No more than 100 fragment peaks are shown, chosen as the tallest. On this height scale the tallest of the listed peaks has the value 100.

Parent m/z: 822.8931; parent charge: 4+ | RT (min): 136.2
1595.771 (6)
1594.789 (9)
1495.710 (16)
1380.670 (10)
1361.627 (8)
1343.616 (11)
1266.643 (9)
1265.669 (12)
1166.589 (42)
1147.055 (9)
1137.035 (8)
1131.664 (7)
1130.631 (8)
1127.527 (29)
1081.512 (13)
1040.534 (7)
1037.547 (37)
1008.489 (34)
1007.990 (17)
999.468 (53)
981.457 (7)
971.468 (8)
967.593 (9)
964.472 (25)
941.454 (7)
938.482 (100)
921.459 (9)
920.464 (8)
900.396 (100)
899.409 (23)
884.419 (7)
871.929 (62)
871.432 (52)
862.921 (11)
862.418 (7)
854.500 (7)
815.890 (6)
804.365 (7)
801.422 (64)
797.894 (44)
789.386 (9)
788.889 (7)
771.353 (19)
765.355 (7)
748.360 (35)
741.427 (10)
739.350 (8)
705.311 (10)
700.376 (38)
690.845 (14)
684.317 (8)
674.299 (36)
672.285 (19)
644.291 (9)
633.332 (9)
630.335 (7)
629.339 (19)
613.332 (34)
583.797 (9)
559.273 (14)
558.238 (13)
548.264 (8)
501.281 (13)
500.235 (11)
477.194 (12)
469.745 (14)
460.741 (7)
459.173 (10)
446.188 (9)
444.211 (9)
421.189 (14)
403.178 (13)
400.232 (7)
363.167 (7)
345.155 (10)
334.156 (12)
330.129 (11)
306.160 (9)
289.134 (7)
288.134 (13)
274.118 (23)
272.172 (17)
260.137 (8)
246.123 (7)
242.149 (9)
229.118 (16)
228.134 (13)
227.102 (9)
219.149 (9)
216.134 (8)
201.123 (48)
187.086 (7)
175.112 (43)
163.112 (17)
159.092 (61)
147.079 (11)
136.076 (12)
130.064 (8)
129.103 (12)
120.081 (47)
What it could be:
  DISKDDPEVQFSWFVDDVEVHTAQTQPR	0.99
Elemental formula: C145H214N38O50 | Calculated mass: 3287.5371 Da | Mass error: +1.9 ppm | Matched intensity: 78% | Neutral mass: 3287.543 Da
Matched peaks: 272.17 -> y2+, 400.23 -> y3+, 501.28 -> y4+, 629.34 -> y5+, 700.38 -> y6+, 801.42 -> y7+, 938.48 -> y8+, 469.75 -> y8++, 1037.55 -> y9+, 1166.59 -> y10+, 583.80 -> y10++, 1265.67 -> y11+, 633.33 -> y11++, 1380.67 -> y12+, 690.85 -> y12++, 1495.71 -> y13+, 748.36 -> y13++, 1594.79 -> y14+, 797.89 -> y14++, 871.43 -> y15++, 964.47 -> y16++, 1007.99 -> y17++, 1081.51 -> y18++, 229.12 -> b2+, 559.27 -> b5+, 674.30 -> b6+, 771.35 -> b7+, 900.40 -> b8+, 999.47 -> b9+, 500.24 -> b9++, 1127.53 -> b10+, 1361.63 -> b12+, 920.46 -> y8-H2O+, 921.46 -> y8-NH3+, 460.74 -> y8-H2O++, 739.35 -> y13-H2O++, 788.89 -> y14-H2O++, 789.39 -> y14-NH3++, 862.42 -> y15-H2O++, 862.92 -> y15-NH3++, 1137.04 -> y19-NH3++, 981.46 -> b9-H2O+, 1343.62 -> b12-H2O+, 765.36 -> b13-H2O++, 201.12 -> a2+, 971.47 -> a9+, 216.13 -> int(SK), 227.10 -> int(PE), 228.13 -> int(VQ), 246.12 -> int(SW-CO), 274.12 -> int(SW), 306.16 -> int(WF-CO), 330.13 -> int(VDD), 334.16 -> int(WF), 345.16 -> int(QFS-H2O), 363.17 -> int(QFS), 403.18 -> int(FSW-H2O), 421.19 -> int(FSW), 446.19 -> int(SKDD), 459.17 -> int(DDVE), 120.08 -> imm. F, 159.09 -> imm. W, 871.93 -> y15++ isotope, 1008.49 -> y17++ isotope

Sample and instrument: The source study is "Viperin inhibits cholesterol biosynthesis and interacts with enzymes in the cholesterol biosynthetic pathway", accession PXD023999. Source organism: Homo sapiens. Peptides were produced with trypsin as the protease. Acquisition details: instrument Orbitrap Fusion, fragmentation HCD.